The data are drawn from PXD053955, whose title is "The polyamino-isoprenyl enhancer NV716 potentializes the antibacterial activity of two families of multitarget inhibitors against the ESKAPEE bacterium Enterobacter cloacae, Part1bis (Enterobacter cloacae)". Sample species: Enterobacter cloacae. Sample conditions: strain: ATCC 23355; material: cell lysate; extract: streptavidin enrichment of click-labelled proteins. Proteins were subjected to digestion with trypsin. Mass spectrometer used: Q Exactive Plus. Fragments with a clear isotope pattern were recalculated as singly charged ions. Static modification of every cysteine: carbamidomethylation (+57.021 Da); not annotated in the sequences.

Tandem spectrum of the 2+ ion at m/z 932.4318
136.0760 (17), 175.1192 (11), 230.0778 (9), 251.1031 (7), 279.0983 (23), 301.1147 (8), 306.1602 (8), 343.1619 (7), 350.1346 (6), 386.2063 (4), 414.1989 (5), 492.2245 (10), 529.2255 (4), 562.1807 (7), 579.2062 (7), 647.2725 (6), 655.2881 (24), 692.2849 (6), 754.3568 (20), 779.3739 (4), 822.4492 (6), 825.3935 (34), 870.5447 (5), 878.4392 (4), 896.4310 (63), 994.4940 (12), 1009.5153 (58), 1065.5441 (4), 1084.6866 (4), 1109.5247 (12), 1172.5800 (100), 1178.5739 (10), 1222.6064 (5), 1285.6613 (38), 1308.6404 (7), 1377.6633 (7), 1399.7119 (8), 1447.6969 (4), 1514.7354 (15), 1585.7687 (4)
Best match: YDAN[+0.9840]NIYLAAVYGEMR
P(correct): 0.80
Close rivals: YDANN[+0.9840]IYLAAVYGEMR [0.20]
Source protein: Porin OmpF (ompF, A0A7H8UKZ6)
Location: 237-252
Taxon: Enterobacter cloacae
Neutral mass: 1862.849 Da
What each peak is (best match): 136.0760 is Y immonium, 175.1192 is y1, 230.0778 is internal N[+0.9840]N, 251.1031 is a2, 279.0983 is b2, 301.1147 is internal AN[+0.9840]N, 306.1602 is y2, 343.1619 is internal N[+0.9840]NI, 350.1346 is b3, 414.1989 is internal AN[+0.9840]NI, 492.2245 is y4, 562.1807 is b5-NH3, 579.2062 is b5, 655.2881 is y5, 692.2849 is b6, 754.3568 is y6, 825.3935 is y7, 896.4310 is y8, 1009.5153 is y9, 1172.5800 is y10, 1285.6613 is y11, 1399.7119 is y12, 1514.7354 is y13, 1585.7687 is y14